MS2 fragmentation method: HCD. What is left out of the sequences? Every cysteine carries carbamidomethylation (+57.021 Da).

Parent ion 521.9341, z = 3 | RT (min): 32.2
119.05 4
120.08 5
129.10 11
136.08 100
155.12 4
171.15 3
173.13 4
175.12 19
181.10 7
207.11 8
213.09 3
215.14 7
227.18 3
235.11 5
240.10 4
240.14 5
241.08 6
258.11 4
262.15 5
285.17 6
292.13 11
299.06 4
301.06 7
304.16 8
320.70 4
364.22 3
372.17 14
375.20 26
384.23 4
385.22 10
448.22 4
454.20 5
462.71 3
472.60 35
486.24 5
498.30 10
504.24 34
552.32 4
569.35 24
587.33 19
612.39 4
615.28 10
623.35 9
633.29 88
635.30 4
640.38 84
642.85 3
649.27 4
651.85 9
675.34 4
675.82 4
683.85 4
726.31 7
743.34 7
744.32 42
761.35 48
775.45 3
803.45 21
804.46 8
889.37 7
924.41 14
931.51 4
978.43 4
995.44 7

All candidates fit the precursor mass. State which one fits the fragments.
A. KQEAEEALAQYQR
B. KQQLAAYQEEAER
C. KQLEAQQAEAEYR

It is B, KQQLAAYQEEAER. The b and y ion matches total 1 for A, 17 for B and 1 for C.

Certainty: confident, 99%
Fragment annotation:
y1+ 175.12
y2+ 304.16
y3+ 375.20
y4+ 504.24
y5+ 633.29
y6+ 761.35
y7+ 924.41
y7++ 462.71
y8+ 995.44
b3+ 385.22
b4+ 498.30
b5+ 569.35
b5++ 285.17
b6+ 640.38
b6++ 320.70
b7+ 803.45
b8+ 931.51
y4-H2O+ 486.24
y5-H2O+ 615.28
y6-H2O+ 743.34
y6-NH3+ 744.32
y6-H2O++ 372.17
y7-NH3++ 454.20
y8-NH3+ 978.43
b2-NH3+ 240.14
b5-NH3+ 552.32
b6-NH3+ 623.35
a6+ 612.39
a7+ 775.45
internal AY-CO 207.11
internal AY 235.11
internal QE-H2O 240.10
internal QE 258.11
internal YQ 292.13
internal QLAA 384.23
Y immonium 136.08